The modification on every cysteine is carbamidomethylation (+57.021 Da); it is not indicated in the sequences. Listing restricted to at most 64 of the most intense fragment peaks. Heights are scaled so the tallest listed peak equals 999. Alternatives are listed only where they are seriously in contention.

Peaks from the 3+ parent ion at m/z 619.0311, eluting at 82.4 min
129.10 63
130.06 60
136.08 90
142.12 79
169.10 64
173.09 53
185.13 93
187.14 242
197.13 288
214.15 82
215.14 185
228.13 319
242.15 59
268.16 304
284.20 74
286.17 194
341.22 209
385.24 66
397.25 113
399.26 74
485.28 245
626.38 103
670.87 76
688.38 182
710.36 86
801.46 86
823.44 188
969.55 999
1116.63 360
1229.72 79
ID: LTALVQIFPALYQHIK, 99%
Modifications: none; Molecular formula: C90H143N21O21; Bonds covered: 9 of 15; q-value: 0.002; Protein's organism: Mus musculus; Measured neutral mass: 1854.071 Da; Peptide ends: one end was not made by the enzyme; Order not shown by the fragments: L1-T2, V5-Q6, P9-A10, Y12-Q13, H14-K16
Fragment ions:
129.10 63 y1-H2O
130.06 60 ?
136.08 90 immonium Y
142.12 79 ?
169.10 64 PA internal
173.09 53 TA internal
185.13 93 AL internal
187.14 242 a2
197.13 288 b2-H2O
214.15 82 QI-CO internal
215.14 185 b2
228.13 319 VQ internal
242.15 59 QI internal
268.16 304 b3-H2O
284.20 74 ALV internal
286.17 194 b3
341.22 209 LVQ internal
385.24 66 TALV internal
397.25 113 y3
399.26 74 b4
485.28 245 y8 2+
626.38 103 b6
670.87 76 y11-NH3 2+
688.38 182 y5
710.36 86 PALYQH internal
801.46 86 y6
823.44 188 ?
969.55 999 y8
1116.63 360 y9
1229.72 79 y10

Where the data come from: Sample: Mus musculus. Experimental condition: material: macrophages; treatment: interleukin-4; extract: K-ε-GG ubiquitin remnant peptide enrichment. The proteins underwent trypsin digestion. Fragmentation: HCD; instrument: Q Exactive.